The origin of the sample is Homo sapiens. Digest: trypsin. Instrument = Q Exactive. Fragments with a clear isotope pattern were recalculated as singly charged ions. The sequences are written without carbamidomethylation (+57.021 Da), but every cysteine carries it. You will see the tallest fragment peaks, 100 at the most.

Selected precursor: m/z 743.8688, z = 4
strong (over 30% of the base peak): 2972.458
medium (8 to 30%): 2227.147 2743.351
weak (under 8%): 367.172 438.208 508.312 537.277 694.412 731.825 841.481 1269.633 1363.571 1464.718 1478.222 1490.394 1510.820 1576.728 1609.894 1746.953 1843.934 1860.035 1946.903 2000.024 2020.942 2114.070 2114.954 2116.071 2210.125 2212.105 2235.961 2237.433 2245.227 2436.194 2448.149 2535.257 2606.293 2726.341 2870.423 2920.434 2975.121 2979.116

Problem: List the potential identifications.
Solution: TQHAVEGDCDIHVLKQDGQFSVLFTK
Probability: 0.99

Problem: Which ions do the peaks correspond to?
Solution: 508.312 is y4; 694.412 is y6; 841.481 is y7; 1510.820 is y13; 1609.894 is y14; 1746.953 is y15; 1860.035 is y16; 2436.194 is y21; 2535.257 is y22; 2606.293 is y23; 2743.351 is y24; 367.172 is b3; 438.208 is b4; 537.277 is b5; 1363.571 is b12; 731.825 is b13++; 1946.903 is b17; 2726.341 is y24-NH3; 2114.954 is b19-NH3; 2972.458 is p

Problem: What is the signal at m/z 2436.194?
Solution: m/z 2436.194: y21, the last 21 residues (EGDCDIHVLKQDGQFSVLFTK), charge 1+.